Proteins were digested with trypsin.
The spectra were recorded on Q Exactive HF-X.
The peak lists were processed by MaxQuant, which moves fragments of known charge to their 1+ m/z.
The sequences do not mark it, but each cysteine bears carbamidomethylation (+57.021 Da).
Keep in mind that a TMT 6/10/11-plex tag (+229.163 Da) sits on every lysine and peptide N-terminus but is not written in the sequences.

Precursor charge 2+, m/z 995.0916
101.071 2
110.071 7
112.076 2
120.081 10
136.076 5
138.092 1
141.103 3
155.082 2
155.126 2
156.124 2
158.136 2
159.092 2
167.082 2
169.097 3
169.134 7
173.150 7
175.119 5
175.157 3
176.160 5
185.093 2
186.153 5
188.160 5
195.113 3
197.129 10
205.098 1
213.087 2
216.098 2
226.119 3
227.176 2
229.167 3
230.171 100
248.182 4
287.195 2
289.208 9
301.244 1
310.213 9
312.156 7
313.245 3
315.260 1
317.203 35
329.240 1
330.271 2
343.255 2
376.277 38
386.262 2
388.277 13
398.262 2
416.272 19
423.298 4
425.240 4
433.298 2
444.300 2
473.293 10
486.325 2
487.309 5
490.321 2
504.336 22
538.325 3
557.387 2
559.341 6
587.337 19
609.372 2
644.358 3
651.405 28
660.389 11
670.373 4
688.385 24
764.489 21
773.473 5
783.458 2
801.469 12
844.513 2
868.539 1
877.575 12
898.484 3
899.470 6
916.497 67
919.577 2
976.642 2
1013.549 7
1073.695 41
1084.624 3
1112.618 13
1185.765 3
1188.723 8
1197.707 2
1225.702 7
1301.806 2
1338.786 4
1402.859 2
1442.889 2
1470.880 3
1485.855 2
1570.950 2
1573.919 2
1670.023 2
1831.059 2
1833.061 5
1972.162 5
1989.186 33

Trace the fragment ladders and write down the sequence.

For the precursor at m/z 995.0916 in charge state 2+, the neutral mass is 1988.169 Da.

The y series goes from the C-terminus, and its starting value is water plus a proton (19.018):
y1 376.277: +357.259 = K(+229.16)
y2 504.336: +128.059 = Q
y3 651.405: +147.069 = F
y4 764.489: +113.084 = L/I
y5 877.575: +113.086 = L/I
y6 976.642: +99.067 = V
y7 1073.695: +97.053 = P
y8 1188.723: +115.028 = D
y9 1301.806: +113.083 = L/I
y10 1402.859: +101.053 = T
y12 1573.919: +171.060 = tentatively G + N, order unknown
Gap from the last y ion to MH+: 415.26 = tentatively W, or S + V, after taking off the terminal +229.16, order unknown

b series from the N-terminal end, starting value H+ (1.007):
b1 317.203: +316.196 = S with the terminal +229.16
b2 416.272: +99.069 = V
b3 473.293: +57.021 = G
b4 587.337: +114.044 = N
b5 688.385: +101.048 = T
b6 801.469: +113.084 = L/I
b7 916.497: +115.028 = D
b8 1013.549: +97.052 = P
b9 1112.618: +99.069 = V
b10 1225.702: +113.084 = L/I
b11 1338.786: +113.084 = L/I
b12 1485.855: +147.069 = F
The last b ion falls 485.31 short of MH+ minus water, which corresponds to tentatively K(+229.16) + Q, order unknown

The matched sequence, SVGNTIDPVILFQK, has a theoretical mass of 1988.171 Da. Note that the steps do not separate L from I.

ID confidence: secure, 99%
Peak labels: 230.171 [whole tag] | 916.497 [b7] | 1073.695 [y7] | 376.277 [y1] | 317.203 [b1] | 1989.186 [precursor] | 651.405 [y3] | 688.385 [b5] | 504.336 [y2] | 764.489 [y4] | 416.272 [b2] | 587.337 [b4] | 388.277 [a2] | 1112.618 [b9] | 801.469 [b6] | 877.575 [y5] | 660.389 [a5] | 197.129 [int. PV] | 473.293 [b3] | 120.081 [Imm-F] | 310.213 [int. PVI] | 289.208 [a1] | 1188.723 [y8] | 312.156 [int. DPV] | 1225.702 [b10] | 1013.549 [b8] | 169.134 [int. PV-CO] | 559.341 [a4] | 899.470 [b7-NH3] | 773.473 [a6] | 487.309 [y2-NH3] | 425.240 [int. IDPV] | 1338.786 [b11] | 423.298 [int. PVIL] | 670.373 [b5-H2O] | 1084.624 [a9] | 898.484 [b7-H2O] | 1301.806 [y9] | 783.458 [b6-H2O] | 398.262 [b2-H2O] | 101.071 [Imm-Q] | 185.093 [int. DP-CO] | 1197.707 [a10] | 976.642 [y6] | 227.176 [int. IL] | 213.087 [int. DP] | 486.325 [y2-H2O] | 1573.919 [y12] | 1402.859 [y10] | 1485.855 [b12] | 216.098 [int. NT]